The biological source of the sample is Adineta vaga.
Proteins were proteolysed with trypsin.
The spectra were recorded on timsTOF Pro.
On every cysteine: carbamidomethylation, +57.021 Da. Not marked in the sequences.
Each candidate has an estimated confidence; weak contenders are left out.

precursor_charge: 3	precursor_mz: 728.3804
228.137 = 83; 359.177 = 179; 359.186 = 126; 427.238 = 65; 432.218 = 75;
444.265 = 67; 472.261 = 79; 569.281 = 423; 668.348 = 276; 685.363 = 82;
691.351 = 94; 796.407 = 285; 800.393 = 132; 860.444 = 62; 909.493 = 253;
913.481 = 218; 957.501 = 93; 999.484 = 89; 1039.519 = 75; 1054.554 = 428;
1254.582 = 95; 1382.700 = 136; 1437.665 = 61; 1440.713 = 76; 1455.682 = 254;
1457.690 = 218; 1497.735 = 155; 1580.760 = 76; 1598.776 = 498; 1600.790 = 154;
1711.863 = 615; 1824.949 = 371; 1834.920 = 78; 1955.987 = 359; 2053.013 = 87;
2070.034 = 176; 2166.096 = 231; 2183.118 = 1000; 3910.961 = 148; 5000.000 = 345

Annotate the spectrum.
432.218  y3
569.281  y4
668.348  y5
796.407  y6
909.493  y7
1382.700  y11
1497.735  y12
1598.776  y13
1711.863  y14
1824.949  y15
1955.987  y16
2070.034  y17
228.137  b2
359.177  b3
472.261  b4
1580.760  y13-H2O
2053.013  y17-NH3
685.363  b12-H2O²⁺
444.265  a4
2183.118  p

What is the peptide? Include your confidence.
LNMILTDKDTEIQVHQER (prob. 0.99)

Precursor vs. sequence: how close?
theoretical_mz=728.3757; error=+6.5 ppm.

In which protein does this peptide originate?
Rootletin-like protein (EDS130_LOCUS27565, A0A814ZHU5, Adineta ricciae), residues 1281 to 1298; it is shared, with other genes numbering 9.